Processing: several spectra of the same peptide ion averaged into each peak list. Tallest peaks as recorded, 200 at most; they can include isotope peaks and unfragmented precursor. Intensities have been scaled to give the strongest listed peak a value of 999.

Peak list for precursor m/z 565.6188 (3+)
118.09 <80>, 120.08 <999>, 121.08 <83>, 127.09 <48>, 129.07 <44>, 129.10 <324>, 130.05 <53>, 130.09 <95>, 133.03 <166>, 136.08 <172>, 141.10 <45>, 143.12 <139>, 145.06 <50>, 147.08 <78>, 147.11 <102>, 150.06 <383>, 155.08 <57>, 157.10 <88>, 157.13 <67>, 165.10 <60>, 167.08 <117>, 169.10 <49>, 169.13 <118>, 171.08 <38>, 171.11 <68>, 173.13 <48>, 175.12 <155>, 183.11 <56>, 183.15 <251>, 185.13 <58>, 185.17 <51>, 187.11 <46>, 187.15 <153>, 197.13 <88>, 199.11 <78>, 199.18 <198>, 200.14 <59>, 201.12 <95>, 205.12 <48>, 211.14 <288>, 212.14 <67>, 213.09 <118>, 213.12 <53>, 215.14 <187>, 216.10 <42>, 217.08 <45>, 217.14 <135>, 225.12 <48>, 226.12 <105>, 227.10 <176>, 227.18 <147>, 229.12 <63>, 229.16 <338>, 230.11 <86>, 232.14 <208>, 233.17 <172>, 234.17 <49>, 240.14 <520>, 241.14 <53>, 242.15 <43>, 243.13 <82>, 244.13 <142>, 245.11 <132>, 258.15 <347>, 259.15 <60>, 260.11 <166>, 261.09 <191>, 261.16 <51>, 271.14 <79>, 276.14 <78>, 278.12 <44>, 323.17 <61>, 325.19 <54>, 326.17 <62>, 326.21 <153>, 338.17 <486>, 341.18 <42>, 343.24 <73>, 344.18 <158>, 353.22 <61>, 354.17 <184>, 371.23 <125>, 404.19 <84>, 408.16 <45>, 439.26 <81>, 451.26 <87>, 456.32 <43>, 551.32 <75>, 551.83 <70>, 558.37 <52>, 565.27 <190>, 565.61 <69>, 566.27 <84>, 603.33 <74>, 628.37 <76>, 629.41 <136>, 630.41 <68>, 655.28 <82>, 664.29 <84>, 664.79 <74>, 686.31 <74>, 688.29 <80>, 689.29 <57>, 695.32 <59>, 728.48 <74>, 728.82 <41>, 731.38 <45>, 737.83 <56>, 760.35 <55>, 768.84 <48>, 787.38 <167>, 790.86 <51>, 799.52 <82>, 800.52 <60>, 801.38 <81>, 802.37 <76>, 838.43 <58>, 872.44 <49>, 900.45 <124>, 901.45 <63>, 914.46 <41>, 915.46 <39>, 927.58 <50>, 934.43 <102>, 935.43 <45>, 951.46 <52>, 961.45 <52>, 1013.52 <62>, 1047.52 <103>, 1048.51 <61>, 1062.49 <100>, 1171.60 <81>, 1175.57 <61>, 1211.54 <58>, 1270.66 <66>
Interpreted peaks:
  150.06 y1 +M
  278.12 y2 +Q
  1211.54 y10
  145.06 b2 +GS
  258.15 b3 +L
  371.23 b4 +L
  1171.60 b11
  1270.66 b12 +V
  260.11 y2-H2O
  261.09 y2-NH3
  408.16 y3-NH3
  240.14 b3-H2O
  353.22 b4-H2O
  343.24 a4
  120.08 immonium F
  121.08 immonium F isotope
  241.14 b3-H2O isotope
  259.15 b3 isotope
Ranking:
1. GSLLLTDDAREVFQM | near certain
Mods: none | Share of listed intensity explained: 23% | Cleavages seen: 8 of 14 | Protein match: Spermidine/putrescine-binding periplasmic protein (potD, P0AFK9)

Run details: Material from Escherichia coli was analysed. The data were collected using HCD fragmentation.